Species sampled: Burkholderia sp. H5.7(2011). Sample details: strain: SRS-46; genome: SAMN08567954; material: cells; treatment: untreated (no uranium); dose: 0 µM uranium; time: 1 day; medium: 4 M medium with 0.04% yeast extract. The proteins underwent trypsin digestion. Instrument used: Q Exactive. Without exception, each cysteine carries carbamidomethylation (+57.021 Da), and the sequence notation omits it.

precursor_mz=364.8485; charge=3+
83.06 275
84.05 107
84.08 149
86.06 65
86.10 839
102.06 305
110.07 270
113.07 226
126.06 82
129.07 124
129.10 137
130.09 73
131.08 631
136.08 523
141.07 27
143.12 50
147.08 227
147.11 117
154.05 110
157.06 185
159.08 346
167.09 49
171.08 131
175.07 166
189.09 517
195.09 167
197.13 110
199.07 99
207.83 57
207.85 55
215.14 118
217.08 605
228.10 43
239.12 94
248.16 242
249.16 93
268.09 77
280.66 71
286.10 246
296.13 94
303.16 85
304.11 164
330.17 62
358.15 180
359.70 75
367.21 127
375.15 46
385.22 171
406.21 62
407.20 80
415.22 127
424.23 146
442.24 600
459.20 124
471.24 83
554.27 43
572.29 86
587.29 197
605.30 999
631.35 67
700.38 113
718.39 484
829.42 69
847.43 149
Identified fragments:
  147.11 y1
  248.16 y2
  385.22 y3
  442.24 y4
  605.30 y5
  303.16 y5++
  718.39 y6
  359.70 y6++
  847.43 y7
  159.08 b2
  375.15 b4
  129.10 y1-H2O
  130.09 y1-NH3
  367.21 y3-H2O
  424.23 y4-H2O
  587.29 y5-H2O
  700.38 y6-H2O
  829.42 y7-H2O
  415.22 y7-H2O++
  141.07 b2-H2O
  228.10 b3-H2O
  131.08 a2
  147.08 SS-CO internal
  157.06 SS-H2O internal
  167.09 GH-CO internal
  175.07 SS internal
  189.09 SE-CO internal
  195.09 GH internal
  199.07 SE-H2O internal
  217.08 SE internal
  239.12 HT internal
  286.10 SSE-H2O internal
  296.13 GHT internal
  304.11 SSE internal
  330.17 SEI internal
  358.15 YGH internal
  459.20 YGHT internal
  84.05 imm(E-H2O)
  84.08 imm(K-NH3)
  86.10 imm(L/I)
  102.06 imm(E)
  110.07 imm(H)
  136.08 imm(Y)
Interpretation: ASSEIYGHTK
Posterior probability: 0.99
Close rivals: nothing close
Formula: C47H73N13O17
Monoisotopic mass: 1091.5247 Da
Cleavages seen: 8 of 9
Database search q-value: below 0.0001
Residues whose order the peaks leave open: A1-S2